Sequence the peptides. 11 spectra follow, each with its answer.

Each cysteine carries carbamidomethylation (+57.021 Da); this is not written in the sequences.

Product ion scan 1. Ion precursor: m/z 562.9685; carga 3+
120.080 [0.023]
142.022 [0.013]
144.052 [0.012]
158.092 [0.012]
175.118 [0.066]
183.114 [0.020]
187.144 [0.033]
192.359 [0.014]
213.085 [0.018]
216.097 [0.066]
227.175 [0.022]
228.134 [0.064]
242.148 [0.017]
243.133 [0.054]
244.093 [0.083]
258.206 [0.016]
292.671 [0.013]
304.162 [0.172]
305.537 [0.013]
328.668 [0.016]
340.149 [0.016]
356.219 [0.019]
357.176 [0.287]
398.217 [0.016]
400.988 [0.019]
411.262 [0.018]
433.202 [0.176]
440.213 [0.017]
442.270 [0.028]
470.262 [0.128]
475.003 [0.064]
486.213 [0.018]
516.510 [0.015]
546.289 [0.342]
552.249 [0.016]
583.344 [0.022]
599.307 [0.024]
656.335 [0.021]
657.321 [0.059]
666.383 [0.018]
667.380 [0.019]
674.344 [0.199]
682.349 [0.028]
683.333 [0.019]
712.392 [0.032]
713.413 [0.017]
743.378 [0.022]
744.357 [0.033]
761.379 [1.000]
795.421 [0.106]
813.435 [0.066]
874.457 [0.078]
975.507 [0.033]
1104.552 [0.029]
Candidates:
1) INELLETISQLEER 99%
Modified residues: none
Monoisotopic mass: 1685.8836 Da
Mass error: +0.1 ppm
Explained intensity: 86%
Bond coverage: 12 of 13
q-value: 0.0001
Peak assignments: 175.118 [y1], 304.162 [y2], 433.202 [y3], 546.289 [y4], 674.344 [y5], 761.379 [y6], 874.457 [y7], 975.507 [y8], 1104.552 [y9], 228.134 [b2], 357.176 [b3], 470.262 [b4], 583.344 [b5], 712.392 [b6], 813.435 [b7], 158.092 [y1-NH3], 656.335 [y5-H2O], 657.321 [y5-NH3], 328.668 [y5-H2O^2], 743.378 [y6-H2O], 744.357 [y6-NH3], 340.149 [b3-NH3], 795.421 [b7-H2O], 216.097 [int. SQ], 227.175 [int. LL], 242.148 [int. QL], 243.133 [int. EL], 244.093 [int. NE], 356.219 [int. ELL]

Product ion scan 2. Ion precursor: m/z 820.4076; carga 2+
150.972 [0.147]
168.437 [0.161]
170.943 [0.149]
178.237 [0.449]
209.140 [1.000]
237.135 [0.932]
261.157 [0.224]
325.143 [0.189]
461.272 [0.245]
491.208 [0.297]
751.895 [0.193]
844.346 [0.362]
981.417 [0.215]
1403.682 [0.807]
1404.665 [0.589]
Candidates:
1) HVFSEEDHVVSLNK 90%
Modified residues: none
Monoisotopic mass: 1638.8002 Da
Mass error: +0.3 ppm
Explained intensity: 65%
Bond coverage: 5 of 13
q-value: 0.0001
Peak assignments: 261.157 [y2], 461.272 [y4], 1403.682 [y12], 237.135 [b2], 844.346 [b7], 491.208 [b8^2], 209.140 [a2]

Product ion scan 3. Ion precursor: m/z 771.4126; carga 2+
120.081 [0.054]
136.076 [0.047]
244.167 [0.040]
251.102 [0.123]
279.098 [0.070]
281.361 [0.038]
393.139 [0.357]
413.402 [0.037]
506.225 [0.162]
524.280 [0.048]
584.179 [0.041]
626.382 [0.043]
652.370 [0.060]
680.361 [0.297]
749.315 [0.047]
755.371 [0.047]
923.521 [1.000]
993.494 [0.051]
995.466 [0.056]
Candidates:
1) DYNLLPPESLGVPK 90%
Modified residues: none
Monoisotopic mass: 1540.8137 Da
Mass error: -2.0 ppm
Explained intensity: 69%
Bond coverage: 5 of 13
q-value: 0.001
Peak assignments: 244.167 [y2], 923.521 [y9], 279.098 [b2], 393.139 [b3], 506.225 [b4], 251.102 [a2], 136.076 [Imm-Y]

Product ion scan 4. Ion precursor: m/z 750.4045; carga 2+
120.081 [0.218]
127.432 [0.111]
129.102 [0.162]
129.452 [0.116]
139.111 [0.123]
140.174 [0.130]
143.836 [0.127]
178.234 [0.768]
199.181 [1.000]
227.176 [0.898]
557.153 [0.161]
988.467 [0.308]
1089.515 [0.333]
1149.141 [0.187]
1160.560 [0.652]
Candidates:
1) LLIATTLM[Oxidation]DYTTK 90%
Modified residues: oxidation on M8
Monoisotopic mass: 1498.7953 Da
Mass error: -0.6 ppm
Explained intensity: 63%
Bond coverage: 4 of 12
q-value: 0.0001
Peak assignments: 988.467 [y8], 1089.515 [y9], 1160.560 [y10], 227.176 [b2], 129.102 [y1-H2O], 199.181 [a2]

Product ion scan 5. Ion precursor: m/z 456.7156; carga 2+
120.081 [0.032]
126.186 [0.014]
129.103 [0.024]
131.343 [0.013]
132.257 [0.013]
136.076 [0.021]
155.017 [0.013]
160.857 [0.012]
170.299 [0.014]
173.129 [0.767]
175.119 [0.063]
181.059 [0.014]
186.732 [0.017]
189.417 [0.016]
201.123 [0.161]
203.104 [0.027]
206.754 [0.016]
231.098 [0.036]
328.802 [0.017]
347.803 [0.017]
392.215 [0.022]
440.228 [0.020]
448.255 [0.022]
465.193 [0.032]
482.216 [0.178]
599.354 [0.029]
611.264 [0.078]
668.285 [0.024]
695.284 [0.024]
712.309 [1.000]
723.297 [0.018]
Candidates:
1) TVTEFCR 90%
Modified residues: only the fixed ones
Monoisotopic mass: 911.4171 Da
Mass error: -0.5 ppm
Explained intensity: 87%
Bond coverage: 4 of 6
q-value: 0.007
Peak assignments: 175.119 [y1], 482.216 [y3], 611.264 [y4], 712.309 [y5], 201.123 [b2], 465.193 [y3-NH3], 695.284 [y5-NH3], 173.129 [a2], 203.104 [int. TE-CO], 231.098 [int. TE], 120.081 [Imm-F]

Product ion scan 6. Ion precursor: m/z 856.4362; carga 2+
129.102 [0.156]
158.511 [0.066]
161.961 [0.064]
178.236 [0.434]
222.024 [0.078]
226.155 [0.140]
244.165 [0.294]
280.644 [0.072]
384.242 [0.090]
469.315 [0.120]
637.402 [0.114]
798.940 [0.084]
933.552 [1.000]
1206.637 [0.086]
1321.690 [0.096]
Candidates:
1) DFKDDSAPGAAPAPKPK 90%
Modified residues: none
Monoisotopic mass: 1710.8577 Da
Mass error: +0.1 ppm
Explained intensity: 69%
Bond coverage: 6 of 16
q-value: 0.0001
Peak assignments: 244.165 [y2], 469.315 [y4], 637.402 [y6], 933.552 [y10], 1206.637 [y13], 1321.690 [y14], 129.102 [y1-H2O], 226.155 [y2-H2O]

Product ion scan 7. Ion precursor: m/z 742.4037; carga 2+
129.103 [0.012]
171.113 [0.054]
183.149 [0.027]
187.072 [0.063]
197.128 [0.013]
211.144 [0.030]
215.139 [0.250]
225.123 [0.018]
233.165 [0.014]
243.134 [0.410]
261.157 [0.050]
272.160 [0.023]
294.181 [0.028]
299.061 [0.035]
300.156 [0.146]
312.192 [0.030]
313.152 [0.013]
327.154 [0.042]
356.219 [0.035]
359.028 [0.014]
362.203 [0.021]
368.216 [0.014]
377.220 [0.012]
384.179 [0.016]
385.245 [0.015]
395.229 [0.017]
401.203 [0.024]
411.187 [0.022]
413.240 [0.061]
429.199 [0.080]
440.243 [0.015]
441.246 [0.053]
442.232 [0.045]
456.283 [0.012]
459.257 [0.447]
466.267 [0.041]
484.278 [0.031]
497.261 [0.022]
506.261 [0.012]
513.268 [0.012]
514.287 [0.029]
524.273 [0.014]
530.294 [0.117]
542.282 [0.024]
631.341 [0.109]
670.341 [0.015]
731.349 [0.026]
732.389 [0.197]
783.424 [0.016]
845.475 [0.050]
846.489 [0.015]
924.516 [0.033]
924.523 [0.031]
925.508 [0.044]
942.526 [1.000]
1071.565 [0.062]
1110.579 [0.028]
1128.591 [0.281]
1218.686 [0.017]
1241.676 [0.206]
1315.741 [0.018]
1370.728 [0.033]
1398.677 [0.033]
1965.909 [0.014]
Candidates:
1) IELGEPLTTAPTNK 99%
Modified residues: none
Monoisotopic mass: 1482.7930 Da
Mass error: -0.1 ppm
Explained intensity: 89%
Bond coverage: 12 of 13
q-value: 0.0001
Peak assignments: 261.157 [y2], 362.203 [y3], 459.257 [y4], 530.294 [y5], 631.341 [y6], 732.389 [y7], 845.475 [y8], 942.526 [y9], 1071.565 [y10], 1128.591 [y11], 1241.676 [y12], 1370.728 [y13], 243.134 [b2], 356.219 [b3], 413.240 [b4], 542.282 [b5], 129.103 [y1-H2O], 441.246 [y4-H2O], 442.232 [y4-NH3], 513.268 [y5-NH3], 924.516 [y9-H2O], 925.508 [y9-NH3], 1110.579 [y11-H2O], 225.123 [b2-H2O], 395.229 [b4-H2O], 524.273 [b5-H2O], 215.139 [a2], 385.245 [a4], 514.287 [a5], 171.113 [int. LG], 183.149 [int. PL-CO], 187.072 [int. GE], 211.144 [int. PL], 294.181 [int. PLT-H2O], 300.156 [int. ELG], 312.192 [int. PLT], 313.152 [int. PTN], 429.199 [int. ELGE], 484.278 [int. PLTTA]

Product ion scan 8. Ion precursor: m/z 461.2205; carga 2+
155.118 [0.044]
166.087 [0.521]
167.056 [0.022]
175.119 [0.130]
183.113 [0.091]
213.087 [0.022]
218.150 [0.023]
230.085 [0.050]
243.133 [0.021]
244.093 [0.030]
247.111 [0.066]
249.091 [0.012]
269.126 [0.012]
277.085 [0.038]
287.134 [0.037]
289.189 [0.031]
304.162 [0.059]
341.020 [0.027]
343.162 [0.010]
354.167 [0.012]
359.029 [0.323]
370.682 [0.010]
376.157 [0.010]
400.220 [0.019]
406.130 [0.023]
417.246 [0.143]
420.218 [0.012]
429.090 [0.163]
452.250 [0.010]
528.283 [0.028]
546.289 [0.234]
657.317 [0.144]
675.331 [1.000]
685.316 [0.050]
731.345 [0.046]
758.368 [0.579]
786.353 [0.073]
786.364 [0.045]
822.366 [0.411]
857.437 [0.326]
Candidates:
1) VM[Oxidation]EEIER 99%
Modified residues: oxidation on M2
Monoisotopic mass: 920.4273 Da
Mass error: -1.0 ppm
Explained intensity: 62%
Bond coverage: 6 of 6
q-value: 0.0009
Peak assignments: 175.119 [y1], 304.162 [y2], 417.246 [y3], 546.289 [y4], 675.331 [y5], 822.366 [y6], 247.111 [b2], 376.157 [b3], 287.134 [y2-NH3], 400.220 [y3-NH3], 528.283 [y4-H2O], 657.317 [y5-H2O], 758.368 [y6-CH4SO], 183.113 [b2-CH4SO], 243.133 [int. EI], 249.091 [int. M[Oxidation]E-CO], 277.085 [int. M[Oxidation]E], 406.130 [int. M[Oxidation]EE]

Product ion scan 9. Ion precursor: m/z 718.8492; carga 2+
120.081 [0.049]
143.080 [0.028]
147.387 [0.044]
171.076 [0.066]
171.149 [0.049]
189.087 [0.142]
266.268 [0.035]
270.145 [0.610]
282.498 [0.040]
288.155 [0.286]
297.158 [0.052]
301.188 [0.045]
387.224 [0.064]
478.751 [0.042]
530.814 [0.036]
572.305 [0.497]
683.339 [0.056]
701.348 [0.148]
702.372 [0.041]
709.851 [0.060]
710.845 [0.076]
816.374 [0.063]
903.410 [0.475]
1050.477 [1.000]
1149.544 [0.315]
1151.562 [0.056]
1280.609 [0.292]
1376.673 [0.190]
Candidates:
1) STVVFSDEPQAEK 99%
Modified residues: none
Monoisotopic mass: 1435.6831 Da
Mass error: +0.5 ppm
Explained intensity: 80%
Bond coverage: 7 of 12
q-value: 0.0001
Peak assignments: 572.305 [y5], 701.348 [y6], 816.374 [y7], 903.410 [y8], 1050.477 [y9], 1149.544 [y10], 189.087 [b2], 288.155 [b3], 387.224 [b4], 683.339 [y6-H2O], 171.076 [b2-H2O], 270.145 [b3-H2O], 709.851 [p-H2O^2], 297.158 [int. PQA], 120.081 [Imm-F]

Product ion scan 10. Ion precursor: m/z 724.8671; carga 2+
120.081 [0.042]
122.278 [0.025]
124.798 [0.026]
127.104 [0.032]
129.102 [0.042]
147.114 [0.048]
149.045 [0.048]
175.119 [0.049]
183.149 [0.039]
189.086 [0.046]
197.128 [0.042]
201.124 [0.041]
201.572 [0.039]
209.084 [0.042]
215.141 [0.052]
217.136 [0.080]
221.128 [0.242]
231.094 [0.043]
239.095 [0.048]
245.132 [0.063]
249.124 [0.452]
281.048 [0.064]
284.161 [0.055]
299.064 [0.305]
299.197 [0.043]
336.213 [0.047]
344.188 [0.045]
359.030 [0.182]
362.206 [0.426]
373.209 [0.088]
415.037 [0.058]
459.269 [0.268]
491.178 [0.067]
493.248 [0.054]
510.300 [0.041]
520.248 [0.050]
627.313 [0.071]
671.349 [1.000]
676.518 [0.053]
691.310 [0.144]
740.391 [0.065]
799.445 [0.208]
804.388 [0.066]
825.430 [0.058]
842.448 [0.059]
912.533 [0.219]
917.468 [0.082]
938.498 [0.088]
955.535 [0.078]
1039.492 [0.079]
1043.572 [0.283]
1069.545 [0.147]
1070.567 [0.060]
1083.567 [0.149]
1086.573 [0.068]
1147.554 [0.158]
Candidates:
1) STLTELLGNM[Oxidation]PEK 90%
Modified residues: oxidation on M10
Monoisotopic mass: 1447.7228 Da
Mass error: -2.2 ppm
Explained intensity: 16%
Bond coverage: 8 of 12
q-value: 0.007
Peak assignments: 147.114 [y1], 373.209 [y3], 520.248 [y4], 691.310 [y6], 804.388 [y7], 917.468 [y8], 1147.554 [y10], 189.086 [b2], 129.102 [y1-H2O], 627.313 [y6-CH4SO], 740.391 [y7-CH4SO], 1083.567 [y10-CH4SO], 284.161 [b3-H2O]

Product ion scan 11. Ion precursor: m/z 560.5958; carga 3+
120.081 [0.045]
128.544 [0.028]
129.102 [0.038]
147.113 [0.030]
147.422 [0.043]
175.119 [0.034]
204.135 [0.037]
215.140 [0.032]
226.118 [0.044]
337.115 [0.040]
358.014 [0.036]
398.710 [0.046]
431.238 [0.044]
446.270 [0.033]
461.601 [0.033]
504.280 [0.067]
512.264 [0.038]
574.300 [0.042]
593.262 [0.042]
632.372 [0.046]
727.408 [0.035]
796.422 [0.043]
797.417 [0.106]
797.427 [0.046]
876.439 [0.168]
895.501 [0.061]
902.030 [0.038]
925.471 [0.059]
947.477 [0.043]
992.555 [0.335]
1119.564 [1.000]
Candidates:
1) ESAASSEAAGDSLSNVGK 90%
Modified residues: none
Monoisotopic mass: 1678.7646 Da
Mass error: +0.6 ppm
Explained intensity: 14%
Bond coverage: 5 of 17
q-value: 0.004
Peak assignments: 147.113 [y1], 204.135 [y2], 504.280 [y5], 876.439 [y9], 947.477 [y10], 129.102 [y1-H2O]

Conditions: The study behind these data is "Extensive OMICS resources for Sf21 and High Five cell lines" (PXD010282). Species in the dataset: Spodoptera frugiperda and Trichoplusia ni. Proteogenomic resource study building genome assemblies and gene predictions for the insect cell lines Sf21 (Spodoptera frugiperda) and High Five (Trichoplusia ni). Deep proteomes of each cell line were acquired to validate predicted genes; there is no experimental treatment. Digestion: trypsin. Note that fragments of known charge are reported as if singly charged.